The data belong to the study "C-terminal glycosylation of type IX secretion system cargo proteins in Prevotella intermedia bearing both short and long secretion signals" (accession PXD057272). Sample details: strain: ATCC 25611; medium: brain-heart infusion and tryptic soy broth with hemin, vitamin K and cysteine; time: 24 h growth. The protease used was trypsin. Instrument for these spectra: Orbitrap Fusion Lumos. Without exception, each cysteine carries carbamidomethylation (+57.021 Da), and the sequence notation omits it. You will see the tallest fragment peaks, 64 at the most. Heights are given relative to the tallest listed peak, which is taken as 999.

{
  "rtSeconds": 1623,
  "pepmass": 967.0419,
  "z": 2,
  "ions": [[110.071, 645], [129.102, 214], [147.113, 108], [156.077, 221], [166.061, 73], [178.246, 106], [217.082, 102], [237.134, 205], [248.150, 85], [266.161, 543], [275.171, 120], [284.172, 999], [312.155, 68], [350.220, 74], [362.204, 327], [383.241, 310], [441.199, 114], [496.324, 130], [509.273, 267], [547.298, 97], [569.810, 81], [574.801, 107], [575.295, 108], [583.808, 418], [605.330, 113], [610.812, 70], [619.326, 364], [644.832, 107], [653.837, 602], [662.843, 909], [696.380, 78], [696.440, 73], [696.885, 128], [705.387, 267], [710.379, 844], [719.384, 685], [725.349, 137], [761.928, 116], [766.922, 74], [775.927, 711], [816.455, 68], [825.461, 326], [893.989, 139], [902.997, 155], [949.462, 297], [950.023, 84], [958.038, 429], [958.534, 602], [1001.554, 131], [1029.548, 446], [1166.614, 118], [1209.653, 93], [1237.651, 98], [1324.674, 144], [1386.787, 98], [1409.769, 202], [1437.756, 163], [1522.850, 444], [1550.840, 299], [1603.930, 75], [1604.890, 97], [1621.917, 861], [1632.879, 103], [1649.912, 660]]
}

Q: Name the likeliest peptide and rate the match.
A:
1. QVYRPGQTVHASLLVHK (prob. 0.99)

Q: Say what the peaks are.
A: imm. H at 110.071, y1-H2O at 129.102, y1 at 147.113, int(VH) at 237.134, y2-H2O at 266.161, y2 at 284.172, int(LVH) at 350.220, y3 at 383.241, y4 at 496.324, b4 at 547.298, b10-H2O++ at 574.801, b10-NH3++ at 575.295, b10++ at 583.808, b11-NH3++ at 610.812, b11++ at 619.326, b12-H2O++ at 653.837, b12++ at 662.843, y6 at 696.440, b13-H2O++ at 710.379, b13++ at 719.384, b14-H2O++ at 766.922, b14++ at 775.927, b15-H2O++ at 816.455, b15++ at 825.461, b16++ at 893.989, precursor-H2O++ at 958.038, precursor-NH3++ at 958.534, a9 at 1001.554, b9 at 1029.548, b10 at 1166.614, a11 at 1209.653, b11 at 1237.651, b12 at 1324.674, y13 at 1386.787, a13 at 1409.769, b13 at 1437.756, a14 at 1522.850, b14 at 1550.840, a15 at 1621.917, b15-NH3 at 1632.879, b15 at 1649.912

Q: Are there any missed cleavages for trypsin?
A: No site was missed.

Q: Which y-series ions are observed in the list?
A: y1, y2, y3, y4, y6 and y13.

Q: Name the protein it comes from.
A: Alpha-2-macroglobulin (CLI71_08720, A0A2A6EEH8), residues 495 to 511; it is shared, with other genes numbering 12.